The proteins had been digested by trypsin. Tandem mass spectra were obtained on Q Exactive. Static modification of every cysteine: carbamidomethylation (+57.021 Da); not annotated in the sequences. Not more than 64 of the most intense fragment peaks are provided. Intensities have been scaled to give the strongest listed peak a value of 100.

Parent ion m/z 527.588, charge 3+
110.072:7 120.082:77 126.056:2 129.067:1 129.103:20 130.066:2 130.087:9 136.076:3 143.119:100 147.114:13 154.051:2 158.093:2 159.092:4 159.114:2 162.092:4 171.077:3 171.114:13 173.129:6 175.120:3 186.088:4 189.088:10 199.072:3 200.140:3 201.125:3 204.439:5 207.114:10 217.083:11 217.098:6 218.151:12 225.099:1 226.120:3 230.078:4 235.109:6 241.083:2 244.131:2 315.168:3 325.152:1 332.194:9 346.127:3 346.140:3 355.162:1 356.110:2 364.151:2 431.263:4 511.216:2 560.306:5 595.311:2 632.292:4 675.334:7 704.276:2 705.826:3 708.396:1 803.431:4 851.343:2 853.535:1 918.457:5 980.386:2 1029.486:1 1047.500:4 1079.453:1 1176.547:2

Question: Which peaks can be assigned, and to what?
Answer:
mz,ion
147.114,y1 +K
218.151,y2 +A
332.194,y3 +N
431.263,y4 +V
560.306,y5 +E
675.334,y6 +D
803.431,y7 +K
918.457,y8 +D
1047.500,y9 +E
1176.547,y10 +E
632.292,y11++ +S
705.826,y12++ +F
171.114,b2 +GI
129.103,y1-H2O
130.087,y1-NH3
200.140,y2-H2O
201.125,y2-NH3
315.168,y3-NH3
1029.486,y9-H2O
143.119,a2
158.093,internal NA-CO
186.088,internal NA
189.088,internal SE-CO
199.072,internal SE-H2O
207.114,internal FS-CO
217.083,internal SE
217.098,internal FS-H2O
235.109,internal FS
244.131,internal DK
346.127,internal SEE
346.140,internal FSE-H2O
364.151,internal FSE
120.082,Imm-F

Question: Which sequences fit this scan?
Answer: GIFSEEDKDEVNAK (prob. 99%)

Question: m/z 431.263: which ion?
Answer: m/z 431.263 is y4: the last 4 residues (VNAK), charge 1+.

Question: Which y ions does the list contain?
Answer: y1, y2, y3, y4, y5, y6, y7, y8, y9, y10, y11 and y12.

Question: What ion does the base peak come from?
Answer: At m/z 143.119 the ion is a2, which denotes the first 2 residues (GI), charge 1+, minus CO.

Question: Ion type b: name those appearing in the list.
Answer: b2.